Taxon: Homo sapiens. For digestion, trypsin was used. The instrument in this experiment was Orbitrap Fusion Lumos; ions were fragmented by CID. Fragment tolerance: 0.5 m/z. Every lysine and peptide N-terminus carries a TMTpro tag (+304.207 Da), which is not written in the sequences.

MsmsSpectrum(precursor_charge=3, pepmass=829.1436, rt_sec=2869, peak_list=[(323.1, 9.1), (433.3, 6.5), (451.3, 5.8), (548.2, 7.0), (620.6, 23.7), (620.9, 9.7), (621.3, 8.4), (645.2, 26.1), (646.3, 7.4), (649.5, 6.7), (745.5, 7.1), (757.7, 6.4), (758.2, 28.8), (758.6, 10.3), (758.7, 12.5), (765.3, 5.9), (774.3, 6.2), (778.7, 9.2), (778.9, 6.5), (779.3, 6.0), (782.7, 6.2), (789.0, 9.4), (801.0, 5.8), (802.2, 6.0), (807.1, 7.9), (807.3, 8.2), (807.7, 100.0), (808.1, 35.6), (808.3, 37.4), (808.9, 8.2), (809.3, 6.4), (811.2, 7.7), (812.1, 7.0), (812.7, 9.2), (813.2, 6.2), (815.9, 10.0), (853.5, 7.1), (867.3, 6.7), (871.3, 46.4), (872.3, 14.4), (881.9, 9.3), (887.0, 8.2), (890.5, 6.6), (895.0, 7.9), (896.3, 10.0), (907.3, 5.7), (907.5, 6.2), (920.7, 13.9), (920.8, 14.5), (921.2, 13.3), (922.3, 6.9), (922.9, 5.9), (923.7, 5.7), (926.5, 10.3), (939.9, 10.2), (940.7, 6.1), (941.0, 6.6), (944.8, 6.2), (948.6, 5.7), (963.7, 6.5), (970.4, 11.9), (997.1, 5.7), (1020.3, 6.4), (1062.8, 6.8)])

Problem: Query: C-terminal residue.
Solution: Lysine, written K.

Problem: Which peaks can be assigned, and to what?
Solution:
- y1, 451.3
- y2, 548.2
- y3, 645.2
- y3++, 323.1
- y4, 774.3
- y5, 871.3
- y6, 970.4
- b6++, 620.6
- b10++, 807.7
- b12++, 920.8
- y3 iso1, 646.3
- y5 iso1, 872.3

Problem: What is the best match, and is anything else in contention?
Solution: TDKTADGFAVPEPPK (99%)

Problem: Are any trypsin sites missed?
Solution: Total missed: 1 (after K3).